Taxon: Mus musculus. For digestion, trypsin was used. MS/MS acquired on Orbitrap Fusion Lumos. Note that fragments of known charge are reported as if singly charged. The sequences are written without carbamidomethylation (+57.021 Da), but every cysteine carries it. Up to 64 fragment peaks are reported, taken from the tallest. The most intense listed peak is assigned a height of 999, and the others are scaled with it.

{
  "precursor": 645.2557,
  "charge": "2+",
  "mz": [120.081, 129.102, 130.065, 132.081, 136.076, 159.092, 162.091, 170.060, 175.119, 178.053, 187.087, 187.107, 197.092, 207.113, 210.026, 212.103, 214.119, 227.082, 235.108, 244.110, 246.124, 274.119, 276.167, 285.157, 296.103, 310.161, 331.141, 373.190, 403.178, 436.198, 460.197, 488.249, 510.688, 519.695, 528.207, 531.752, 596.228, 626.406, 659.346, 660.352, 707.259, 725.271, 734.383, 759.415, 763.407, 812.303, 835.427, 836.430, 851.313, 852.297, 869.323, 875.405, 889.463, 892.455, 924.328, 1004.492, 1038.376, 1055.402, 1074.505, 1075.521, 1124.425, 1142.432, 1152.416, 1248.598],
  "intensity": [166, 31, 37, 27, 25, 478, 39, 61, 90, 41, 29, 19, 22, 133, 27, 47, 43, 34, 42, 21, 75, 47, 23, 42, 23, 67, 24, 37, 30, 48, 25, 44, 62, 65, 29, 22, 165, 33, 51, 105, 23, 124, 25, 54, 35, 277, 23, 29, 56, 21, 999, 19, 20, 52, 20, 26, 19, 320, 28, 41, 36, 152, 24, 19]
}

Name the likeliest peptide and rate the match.
FSWGSECCTR
Assignment confidence: 0.99

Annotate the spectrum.
imm(F) (120.081); imm(W) (159.092); y1+ (175.119); a2+ (207.113); b2+ (235.108); WG internal (244.110); SW-CO internal (246.124); SW internal (274.119); y2+ (276.167); SWG internal (331.141); b3-H2O+ (403.178); y3+ (436.198); b4-H2O+ (460.197); y8-NH3++ (519.695); y8++ (528.207); y4+ (596.228); y5-H2O+ (707.259); y5+ (725.271); y6+ (812.303); y7-H2O+ (851.313); y7-NH3+ (852.297); y7+ (869.323); y8-NH3+ (1038.376); y8+ (1055.402); y9-H2O+ (1124.425); y9+ (1142.432)

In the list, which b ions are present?
b2.